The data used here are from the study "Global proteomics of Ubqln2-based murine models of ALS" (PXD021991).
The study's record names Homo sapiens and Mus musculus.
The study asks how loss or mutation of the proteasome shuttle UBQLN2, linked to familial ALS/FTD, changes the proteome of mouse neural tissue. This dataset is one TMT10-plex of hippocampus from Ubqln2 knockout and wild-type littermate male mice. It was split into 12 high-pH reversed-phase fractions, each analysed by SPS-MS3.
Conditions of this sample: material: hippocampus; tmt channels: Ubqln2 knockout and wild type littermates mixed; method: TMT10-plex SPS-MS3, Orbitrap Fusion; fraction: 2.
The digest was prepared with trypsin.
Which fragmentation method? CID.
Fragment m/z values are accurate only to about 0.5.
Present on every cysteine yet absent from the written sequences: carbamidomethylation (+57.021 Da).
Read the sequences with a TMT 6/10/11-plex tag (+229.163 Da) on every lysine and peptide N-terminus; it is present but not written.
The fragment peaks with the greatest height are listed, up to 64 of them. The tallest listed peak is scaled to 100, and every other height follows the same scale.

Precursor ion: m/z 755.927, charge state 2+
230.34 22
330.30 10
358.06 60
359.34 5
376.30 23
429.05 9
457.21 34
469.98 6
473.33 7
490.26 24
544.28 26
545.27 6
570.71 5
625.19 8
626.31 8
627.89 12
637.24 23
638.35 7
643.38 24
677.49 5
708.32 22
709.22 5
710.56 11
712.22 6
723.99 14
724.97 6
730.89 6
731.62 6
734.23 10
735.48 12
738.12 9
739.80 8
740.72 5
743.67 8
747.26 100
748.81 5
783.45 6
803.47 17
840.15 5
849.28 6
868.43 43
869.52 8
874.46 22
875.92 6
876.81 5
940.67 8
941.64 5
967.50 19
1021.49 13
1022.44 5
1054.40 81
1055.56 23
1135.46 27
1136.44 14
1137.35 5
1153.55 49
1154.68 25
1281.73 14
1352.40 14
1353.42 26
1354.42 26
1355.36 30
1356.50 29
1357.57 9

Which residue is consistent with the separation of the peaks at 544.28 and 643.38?
The interval measures 99.10 and matches valine (V), residue mass 99.07.

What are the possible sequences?
QVSVCAFNK [99%]

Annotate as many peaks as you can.
p-H2O 2+ 747.26 | y7 1054.40 | b1 358.06 | y8 1153.55 | y5 868.43 | b2 457.21 | b8 1135.46 | b3 544.28 | y8 iso1 1154.68 | y2 490.26 | b4 643.38 | y1 376.30 | y7 iso1 1055.56 | y3 637.24 | y4 708.32 | b6 874.46 | y6 967.50 | b5 803.47 | b8 iso1 1136.44 | b7 1021.49 | a1 330.30 | y5 iso1 869.52 | b4-H2O 625.19 | b4-NH3 626.31 | y2-NH3 473.33 | y3 iso1 638.35 | b3 iso1 545.27 | y4 iso1 709.22 | b7 iso1 1022.44

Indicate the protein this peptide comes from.
Heat shock 70 kDa protein 4L (Hspa4l, P48722, Mus musculus), residues 209 to 217; the same sequence is also encoded elsewhere (other genes: 1).

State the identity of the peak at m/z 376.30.
The ion y1 accounts for m/z 376.30: the last residue (K), charge 1+.